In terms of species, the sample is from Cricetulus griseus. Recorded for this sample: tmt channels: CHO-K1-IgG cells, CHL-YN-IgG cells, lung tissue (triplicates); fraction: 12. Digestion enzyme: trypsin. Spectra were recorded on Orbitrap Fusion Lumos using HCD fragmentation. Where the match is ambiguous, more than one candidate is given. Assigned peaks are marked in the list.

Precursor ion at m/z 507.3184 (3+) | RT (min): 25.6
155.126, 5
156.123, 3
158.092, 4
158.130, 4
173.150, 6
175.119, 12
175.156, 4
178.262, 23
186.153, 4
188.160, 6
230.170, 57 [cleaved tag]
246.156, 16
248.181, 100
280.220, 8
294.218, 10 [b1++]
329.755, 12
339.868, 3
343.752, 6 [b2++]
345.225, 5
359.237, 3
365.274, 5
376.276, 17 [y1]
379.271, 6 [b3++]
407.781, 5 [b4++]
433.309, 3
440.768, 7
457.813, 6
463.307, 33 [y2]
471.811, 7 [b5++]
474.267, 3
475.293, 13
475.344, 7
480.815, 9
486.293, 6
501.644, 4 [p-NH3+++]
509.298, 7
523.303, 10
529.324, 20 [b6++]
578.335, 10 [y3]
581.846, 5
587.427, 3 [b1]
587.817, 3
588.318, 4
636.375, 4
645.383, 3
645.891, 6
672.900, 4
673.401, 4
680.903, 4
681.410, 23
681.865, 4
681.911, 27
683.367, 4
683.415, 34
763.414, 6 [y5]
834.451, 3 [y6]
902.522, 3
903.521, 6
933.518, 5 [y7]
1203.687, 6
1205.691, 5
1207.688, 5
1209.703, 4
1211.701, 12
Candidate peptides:
#1 (tmt)-K(tmt)VAGQN(deam)SK(tmt) - firm, 99%
Mods: a TMT 6/10/11-plex tag on the N-terminus, a TMT 6/10/11-plex tag on K1, deamidation on N6 and a TMT 6/10/11-plex tag on K8
Elemental formula: C58[13C]12H121N14[15N]3O19
Calculated mass: 1518.9338 Da
Precursor mass error: -0.3 ppm
Intensity explained: 29%
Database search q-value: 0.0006
Protein match: Probable ATP-dependent RNA helicase DDX52 (Ddx52, A0A8C2QLX9)
Location: 583-590
Precursor neutral mass: 1518.933 Da